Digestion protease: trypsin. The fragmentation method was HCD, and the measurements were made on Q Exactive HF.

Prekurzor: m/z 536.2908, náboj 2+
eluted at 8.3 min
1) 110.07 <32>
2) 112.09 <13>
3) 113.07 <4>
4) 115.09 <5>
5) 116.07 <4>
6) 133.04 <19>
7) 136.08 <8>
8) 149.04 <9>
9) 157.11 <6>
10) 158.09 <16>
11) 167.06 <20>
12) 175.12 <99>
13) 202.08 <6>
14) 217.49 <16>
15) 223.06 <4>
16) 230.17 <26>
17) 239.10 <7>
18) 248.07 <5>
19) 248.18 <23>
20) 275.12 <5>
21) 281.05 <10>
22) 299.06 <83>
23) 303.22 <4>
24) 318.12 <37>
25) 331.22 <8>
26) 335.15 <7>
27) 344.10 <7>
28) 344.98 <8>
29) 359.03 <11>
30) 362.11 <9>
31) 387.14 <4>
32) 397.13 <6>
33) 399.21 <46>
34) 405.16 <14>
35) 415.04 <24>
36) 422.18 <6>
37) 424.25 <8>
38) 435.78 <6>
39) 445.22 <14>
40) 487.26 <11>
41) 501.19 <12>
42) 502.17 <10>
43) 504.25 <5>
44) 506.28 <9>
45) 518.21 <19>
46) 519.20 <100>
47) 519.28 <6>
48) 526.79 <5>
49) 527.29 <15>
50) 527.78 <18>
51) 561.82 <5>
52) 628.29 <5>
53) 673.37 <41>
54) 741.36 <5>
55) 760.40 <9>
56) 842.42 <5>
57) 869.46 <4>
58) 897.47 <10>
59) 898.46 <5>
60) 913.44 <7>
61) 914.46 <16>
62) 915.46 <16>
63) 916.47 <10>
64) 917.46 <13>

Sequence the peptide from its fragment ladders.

The precursor ion at m/z 536.2908 carries charge 2+, so its neutral mass is 1070.567 Da.

The y ions, taken from the C-terminus, build up from water plus a proton (19.018):
y1 175.12: +156.10 = R
y3 399.21: +224.09 = a gap (could be H + S, in either order)
y? 628.29: +229.08 = a gap (could be D + N, in either order)
y? 741.36: +113.07 = L/I
From the final y ion to the full peptide (MH+): 330.21 = T with the terminal +229.16

From the N-terminus, the b series, with one proton (1.007) as its origin:
b1 331.22: +330.21 = T with the terminal +229.16
b? 673.37: +342.15 = residues left unassigned
b? 760.40: +87.03 = S
b? 897.47: +137.07 = H
From the last b ion up to MH+ less water: 156.09 = R

That gives [+229.1629]-TL<229.08>SHR; these steps do not settle the rest. L stands for leucine or isoleucine, which have the same mass.

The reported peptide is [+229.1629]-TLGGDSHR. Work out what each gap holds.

229.08 = GGD (calculated 229.070)
Calculated mass 1070.567 Da; observed 1070.567 Da.

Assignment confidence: 0.98
Assigned peaks: 110.07 -> immonium H; 112.09 -> immonium R-NH3; 157.11 -> y1-H2O+; 158.09 -> y1-NH3+; 175.12 -> y1+; 230.17 -> whole tag; 303.22 -> a1+; 331.22 -> b1+; 399.21 -> y3+; 527.29 -> prec-H2O++; 527.78 -> prec-H2O++ iso1; 628.29 -> y6+; 673.37 -> b5+; 741.36 -> y7+; 760.40 -> b6+; 869.46 -> a7+; 897.47 -> b7+